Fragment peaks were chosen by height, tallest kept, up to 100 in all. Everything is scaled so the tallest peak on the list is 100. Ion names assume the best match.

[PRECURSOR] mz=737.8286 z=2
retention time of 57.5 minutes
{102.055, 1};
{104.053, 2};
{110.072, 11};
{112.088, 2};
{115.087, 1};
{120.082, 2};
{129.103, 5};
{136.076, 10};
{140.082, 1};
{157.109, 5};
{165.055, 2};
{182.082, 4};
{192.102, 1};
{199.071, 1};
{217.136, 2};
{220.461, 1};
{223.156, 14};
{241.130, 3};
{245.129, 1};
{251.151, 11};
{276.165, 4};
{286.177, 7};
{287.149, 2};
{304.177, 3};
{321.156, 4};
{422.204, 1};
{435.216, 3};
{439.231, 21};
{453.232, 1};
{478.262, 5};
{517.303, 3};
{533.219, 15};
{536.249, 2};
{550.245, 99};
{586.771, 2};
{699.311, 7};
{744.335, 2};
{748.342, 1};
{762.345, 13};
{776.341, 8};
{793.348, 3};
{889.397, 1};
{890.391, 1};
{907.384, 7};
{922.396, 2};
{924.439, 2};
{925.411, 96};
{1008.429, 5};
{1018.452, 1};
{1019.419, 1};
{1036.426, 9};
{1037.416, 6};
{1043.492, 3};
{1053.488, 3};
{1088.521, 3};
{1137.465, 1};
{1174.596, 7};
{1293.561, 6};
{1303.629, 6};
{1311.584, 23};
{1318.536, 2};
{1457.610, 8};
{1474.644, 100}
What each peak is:
182.082	y1 +Y
439.231	y3 +TR
699.311	y5 +ME
925.411	y7 +PE
1318.536	y10 +FMD
304.177	b2 +RF
435.216	b3 +M
550.245	b4 +D
776.341	b6 +PE
907.384	b7 +M
1036.426	b8 +E
1137.465	b9 +T
1293.561	b10 +R
321.156	y2-NH3
422.204	y3-NH3
287.149	b2-NH3
533.219	b4-NH3
748.342	a6
1008.429	a8
1474.644	p
744.335	int. PEMETR
102.055	immonium E
104.053	immonium M
112.088	immonium R-NH3
120.082	immonium F
136.076	immonium Y
Ranked matches: {"RFMDPEMETRY": "99%"}
Modifications: none | Molecular formula: C63H95N17O20S2 | Cleavages seen: 9 of 10 | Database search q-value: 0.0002 | From protein: Adenylate cyclase type 3 (ADCY3, O60266) | Location: 614-624 | Stretches of unproven order: P5-E6

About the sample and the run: Sample origin: Homo sapiens. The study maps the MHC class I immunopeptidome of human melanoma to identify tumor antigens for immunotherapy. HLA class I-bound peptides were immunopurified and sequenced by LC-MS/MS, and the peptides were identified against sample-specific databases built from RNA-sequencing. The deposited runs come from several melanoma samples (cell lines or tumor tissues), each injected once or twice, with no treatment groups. Experimental condition: extract: MHC class I immunoprecipitated peptides. The workflow contained no protease digestion step. Acquisition instrument: orbitrap.